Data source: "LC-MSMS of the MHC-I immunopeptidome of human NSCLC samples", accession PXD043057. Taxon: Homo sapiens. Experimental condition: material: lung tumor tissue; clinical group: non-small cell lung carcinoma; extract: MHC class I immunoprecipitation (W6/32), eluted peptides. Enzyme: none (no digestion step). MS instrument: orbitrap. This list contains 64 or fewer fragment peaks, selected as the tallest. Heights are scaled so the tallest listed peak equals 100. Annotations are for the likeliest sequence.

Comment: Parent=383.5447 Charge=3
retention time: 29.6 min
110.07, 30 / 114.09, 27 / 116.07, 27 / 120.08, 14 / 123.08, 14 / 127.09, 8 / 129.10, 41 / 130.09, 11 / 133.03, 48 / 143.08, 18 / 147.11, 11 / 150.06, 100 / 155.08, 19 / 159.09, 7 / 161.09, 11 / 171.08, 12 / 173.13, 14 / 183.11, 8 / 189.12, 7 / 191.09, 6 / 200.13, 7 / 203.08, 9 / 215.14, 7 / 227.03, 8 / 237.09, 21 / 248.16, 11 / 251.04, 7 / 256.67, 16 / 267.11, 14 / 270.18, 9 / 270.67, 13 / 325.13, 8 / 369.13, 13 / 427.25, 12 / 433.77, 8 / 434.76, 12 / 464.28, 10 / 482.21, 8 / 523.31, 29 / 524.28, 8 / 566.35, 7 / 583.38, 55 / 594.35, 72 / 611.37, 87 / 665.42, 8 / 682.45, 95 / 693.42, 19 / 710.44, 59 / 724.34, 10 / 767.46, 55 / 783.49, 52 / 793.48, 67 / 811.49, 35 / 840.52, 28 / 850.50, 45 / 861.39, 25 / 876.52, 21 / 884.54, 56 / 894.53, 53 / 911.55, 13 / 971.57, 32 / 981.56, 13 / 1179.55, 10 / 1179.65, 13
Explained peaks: 150.06 [y1 +M]; 237.09 [y2 +S]; 427.25 [b3 +RRN]; 270.67 [b4²⁺ +I]; 611.37 [b5 +A]; 710.44 [b6 +V]; 811.49 [b7 +T]; 523.31 [b4-NH3]; 594.35 [b5-NH3]; 693.42 [b6-NH3]; 793.48 [b7-H2O]; 894.53 [b8-H2O]; 981.56 [b9-H2O]; 583.38 [a5]; 682.45 [a6]; 783.49 [a7]
Match: RRNIAVTTSM
Match confidence: 99%
Modified residues: none
Formula: C46H85N17O15S
Error: -0.8 ppm
Intensity explained: 49%
Bond coverage: 7 of 9
Source protein: Integrin alpha-L (ITGAL, P20701)
Residues: 696-705
Protein's organism: Homo sapiens
Order not shown by the fragments: R1-N3